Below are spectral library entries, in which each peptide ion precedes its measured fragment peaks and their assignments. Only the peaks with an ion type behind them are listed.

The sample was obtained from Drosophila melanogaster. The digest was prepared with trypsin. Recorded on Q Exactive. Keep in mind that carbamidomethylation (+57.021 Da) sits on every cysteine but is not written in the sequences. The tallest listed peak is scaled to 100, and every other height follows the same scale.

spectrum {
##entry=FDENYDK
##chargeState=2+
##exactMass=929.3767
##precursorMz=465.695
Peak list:
120.08 / 100 <imm F>, 129.10 / 49 <y1-H2O>, 130.09 / 23 <y1-NH3>, 136.08 / 12 <imm Y>,
147.11 / 34 <y1>, 235.11 / 10 <a2>, 668.29 / 9 <y5>, 783.31 / 8 <y6>
}
Match probability: 98%

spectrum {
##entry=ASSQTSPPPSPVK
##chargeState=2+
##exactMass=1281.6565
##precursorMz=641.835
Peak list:
101.07 / 3 <imm Q>, 129.10 / 4 <y1-H2O>, 147.11 / 6 <y1>, 159.08 / 8 <b2>,
198.09 / 3 <internal SQ-H2O>, 212.10 / 4 <internal QT-H2O>, 216.10 / 16 <internal SQ>, 228.10 / 7 <b3-H2O>,
230.11 / 3 <internal QT>, 282.14 / 2 <internal SPP>, 299.13 / 4 <internal SQT-H2O>, 317.14 / 3 <internal SQT>,
343.23 / 15 <y3>, 356.16 / 3 <b4-H2O>, 379.20 / 5 <internal SPPP>, 527.32 / 10 <y5>,
544.24 / 3 <b6-H2O>, 554.29 / 6 <y11-NH3++>, 606.36 / 3 <y6-H2O>, 624.37 / 29 <y6>,
703.41 / 6 <y7-H2O>, 721.42 / 100 <y7>, 808.46 / 37 <y8>, 892.49 / 2 <y9-NH3>,
909.50 / 29 <y9>, 1019.55 / 7 <y10-H2O>, 1020.53 / 2 <y10-NH3>
}
Match probability: 99%